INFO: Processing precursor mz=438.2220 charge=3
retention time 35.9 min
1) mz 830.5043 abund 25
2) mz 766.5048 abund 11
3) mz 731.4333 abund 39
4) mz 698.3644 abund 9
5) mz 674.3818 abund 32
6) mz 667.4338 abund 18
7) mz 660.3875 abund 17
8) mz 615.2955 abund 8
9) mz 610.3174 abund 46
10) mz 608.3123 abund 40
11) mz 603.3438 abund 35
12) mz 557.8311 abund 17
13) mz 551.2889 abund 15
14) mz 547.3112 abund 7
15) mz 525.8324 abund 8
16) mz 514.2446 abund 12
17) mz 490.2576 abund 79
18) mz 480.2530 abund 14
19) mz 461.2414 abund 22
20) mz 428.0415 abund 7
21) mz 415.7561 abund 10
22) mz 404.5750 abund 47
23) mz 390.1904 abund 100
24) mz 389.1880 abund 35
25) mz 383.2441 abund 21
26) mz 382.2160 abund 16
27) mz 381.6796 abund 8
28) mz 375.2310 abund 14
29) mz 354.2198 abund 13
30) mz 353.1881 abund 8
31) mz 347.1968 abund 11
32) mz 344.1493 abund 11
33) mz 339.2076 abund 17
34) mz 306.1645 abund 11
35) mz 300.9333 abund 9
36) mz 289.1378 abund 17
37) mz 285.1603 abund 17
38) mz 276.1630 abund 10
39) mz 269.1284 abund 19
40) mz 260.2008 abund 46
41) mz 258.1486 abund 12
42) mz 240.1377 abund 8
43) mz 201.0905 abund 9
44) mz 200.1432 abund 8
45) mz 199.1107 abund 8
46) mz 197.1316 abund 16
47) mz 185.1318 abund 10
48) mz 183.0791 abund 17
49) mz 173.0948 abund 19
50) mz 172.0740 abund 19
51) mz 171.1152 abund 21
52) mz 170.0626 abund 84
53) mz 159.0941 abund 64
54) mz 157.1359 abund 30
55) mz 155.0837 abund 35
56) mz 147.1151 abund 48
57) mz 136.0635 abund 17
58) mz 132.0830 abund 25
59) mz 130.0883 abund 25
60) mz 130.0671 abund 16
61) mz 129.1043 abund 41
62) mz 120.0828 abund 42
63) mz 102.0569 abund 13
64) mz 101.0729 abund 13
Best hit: NRNETFAGFEK
Match confidence: 90%
Mods: none
Elemental formula: C57H85N17O19
Theoretical neutral mass: 1311.6208 Da
Error: +17.8 ppm
Explained intensity: 18%
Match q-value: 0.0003
Stretches of unproven order: N1-E4, G8-F9
Interpreted peaks:
y1 +K	147.1151
y2 +E	276.1630
y4 +GF	480.2530
y5 +A	551.2889
y6 +F	698.3644
b4	514.2446
b5 +T	615.2955
b6++ +F	381.6796
y1-H2O	129.1043
y1-NH3	130.0883
y2-H2O	258.1486
y2-NH3++	130.0671
immonium E	102.0569
immonium F	120.0828
Apparently also in the isolation window: EAAIDDLK [z=2] - b2 201.0905, y2 260.2008, y3 375.2310, y4 490.2576, y5 603.3438, y6 674.3818

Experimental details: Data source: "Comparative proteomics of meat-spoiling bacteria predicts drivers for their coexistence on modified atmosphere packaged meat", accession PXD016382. Experimental condition: material: bacterial cells; medium: meat simulation medium; time: exponential growth phase. Protease used: trypsin. Precursors were fragmented using HCD; instrument: Q Exactive HF-X.